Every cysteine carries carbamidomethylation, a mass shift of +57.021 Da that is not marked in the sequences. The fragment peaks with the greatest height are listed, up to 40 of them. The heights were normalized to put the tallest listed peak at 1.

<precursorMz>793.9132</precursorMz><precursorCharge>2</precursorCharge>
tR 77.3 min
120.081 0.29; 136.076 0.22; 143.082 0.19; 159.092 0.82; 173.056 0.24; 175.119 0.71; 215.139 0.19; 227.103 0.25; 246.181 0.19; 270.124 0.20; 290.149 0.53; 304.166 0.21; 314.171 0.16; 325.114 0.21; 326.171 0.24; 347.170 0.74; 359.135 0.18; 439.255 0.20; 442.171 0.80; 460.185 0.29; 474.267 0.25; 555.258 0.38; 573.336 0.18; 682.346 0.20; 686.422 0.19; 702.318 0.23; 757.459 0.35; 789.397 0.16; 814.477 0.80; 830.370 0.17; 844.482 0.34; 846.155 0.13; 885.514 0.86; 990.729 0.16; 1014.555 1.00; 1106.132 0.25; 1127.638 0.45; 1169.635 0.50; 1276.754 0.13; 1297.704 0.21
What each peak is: 175.12 y1 +R; 290.15 y2 +D; 474.27 y4 +LA; 573.34 y5 +V; 686.42 y6 +L; 757.46 y7 +A; 814.48 y8 +G; 885.51 y9 +A; 1014.56 y10 +E; 1127.64 y11 +L; 173.06 b1 +[Carbamyl]-E; 359.14 b2 +W; 460.19 b3 +T; 702.32 b5 +LE; 830.37 b7 +AG; 1297.70 b12; 442.17 b3-H2O; 555.26 b4-H2O; 215.14 internal-TL; 314.17 internal-LEA; 159.09 imm(W)
Ranking: {"[Carbamyl]-EWTLEAGALVLADR": "confident, 99%"}
PTMs: carbamylation on the N-terminus
Bonds covered: 12 of 13
Protein's organism: Homo sapiens
Neutral mass: 1585.812 Da

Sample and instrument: Material from Homo sapiens was analysed. Experimental condition: clinical group: histologically normal; time: fetal; material: ovary; extract: basic reversed-phase peptide fractionation; method: basic reversed-phase fractionation, LTQ Orbitrap Elite; fraction: 21. The digesting enzyme was trypsin. The fragments were produced by HCD.